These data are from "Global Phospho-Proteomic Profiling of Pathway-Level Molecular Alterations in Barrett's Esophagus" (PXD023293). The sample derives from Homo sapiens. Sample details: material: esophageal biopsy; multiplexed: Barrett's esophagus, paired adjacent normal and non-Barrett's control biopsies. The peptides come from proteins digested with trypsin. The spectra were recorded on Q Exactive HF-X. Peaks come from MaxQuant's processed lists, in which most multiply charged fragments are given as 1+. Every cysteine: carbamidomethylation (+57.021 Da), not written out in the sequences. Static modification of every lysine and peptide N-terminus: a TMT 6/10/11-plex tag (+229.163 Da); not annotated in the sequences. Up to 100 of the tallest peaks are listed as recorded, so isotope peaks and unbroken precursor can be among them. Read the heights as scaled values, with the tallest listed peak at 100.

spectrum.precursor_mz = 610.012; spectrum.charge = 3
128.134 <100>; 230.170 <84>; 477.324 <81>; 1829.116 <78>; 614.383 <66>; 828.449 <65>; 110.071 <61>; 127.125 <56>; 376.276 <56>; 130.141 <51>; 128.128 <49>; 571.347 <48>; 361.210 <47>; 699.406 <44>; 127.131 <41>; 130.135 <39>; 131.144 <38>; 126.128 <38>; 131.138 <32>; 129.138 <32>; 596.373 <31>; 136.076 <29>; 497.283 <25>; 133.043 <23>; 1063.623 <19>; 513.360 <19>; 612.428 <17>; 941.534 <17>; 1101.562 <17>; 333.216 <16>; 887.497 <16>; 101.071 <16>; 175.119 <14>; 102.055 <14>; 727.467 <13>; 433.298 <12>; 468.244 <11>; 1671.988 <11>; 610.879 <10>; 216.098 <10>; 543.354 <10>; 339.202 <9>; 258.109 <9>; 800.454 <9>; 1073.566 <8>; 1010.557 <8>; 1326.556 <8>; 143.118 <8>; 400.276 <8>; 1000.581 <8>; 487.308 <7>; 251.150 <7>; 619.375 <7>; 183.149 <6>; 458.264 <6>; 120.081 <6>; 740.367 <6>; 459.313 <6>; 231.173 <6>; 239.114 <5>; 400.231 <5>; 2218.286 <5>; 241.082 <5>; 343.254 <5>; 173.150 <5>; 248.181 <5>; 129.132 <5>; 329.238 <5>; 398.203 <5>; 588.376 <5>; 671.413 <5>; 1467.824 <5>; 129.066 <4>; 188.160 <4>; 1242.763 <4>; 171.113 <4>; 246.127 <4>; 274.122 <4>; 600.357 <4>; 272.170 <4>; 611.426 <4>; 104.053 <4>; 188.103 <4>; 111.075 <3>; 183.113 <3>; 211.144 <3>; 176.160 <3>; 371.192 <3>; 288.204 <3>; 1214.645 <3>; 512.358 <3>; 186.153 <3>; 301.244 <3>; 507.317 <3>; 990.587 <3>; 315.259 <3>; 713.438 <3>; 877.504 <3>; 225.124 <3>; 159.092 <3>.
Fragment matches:
* 376.28 = y1
* 477.32 = y2
* 614.38 = y3
* 727.47 = y4
* 887.50 = y5
* 1000.58 = y6
* 1467.82 = y10
* 361.21 = b1
* 458.26 = b2
* 571.35 = b3
* 699.41 = b4
* 828.45 = b5
* 941.53 = b6
* 1101.56 = b7
* 1214.65 = b8
* 459.31 = y2-H2O
* 596.37 = y3-H2O
* 333.22 = a1
* 543.35 = a3
* 671.41 = a4
* 800.45 = a5
* 1073.57 = a7
* 183.15 = PL-CO internal
* 211.14 = PL internal
* 239.11 = HT internal
* 246.13 = LC-CO internal
* 251.15 = LH internal
* 258.11 = QE internal
* 274.12 = LC internal
* 339.20 = PLQ internal
* 371.19 = LQE internal
* 468.24 = PLQE internal
* 101.07 = immonium Q
* 102.06 = immonium E
* 104.05 = immonium M
* 110.07 = immonium H
* 133.04 = immonium C(cam)
* 230.17 = intact tag
* 126.13 = tag reporter
* 127.13 = tag reporter
* 127.13 = tag reporter
* 128.13 = tag reporter
* 128.13 = tag reporter
* 129.13 = tag reporter
* 129.14 = tag reporter
* 130.14 = tag reporter
* 130.14 = tag reporter
* 131.14 = tag reporter
* 131.14 = tag reporter
* 111.08 = immonium H 13C
* 231.17 = intact tag 13C
Rank 1: MPLQELCLHTK (secure)
Modified residues: only the fixed ones; Molecular formula: C75[13C]8H140N18[15N]2O21S2; Calculated monoisotopic mass: 1827.0152 Da; Backbone bonds with an ion: 10 of 10; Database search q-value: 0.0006; Source protein: 3'-5' RNA helicase YTHDC2 (YTHDC2, Q9H6S0); Position in protein: 771-781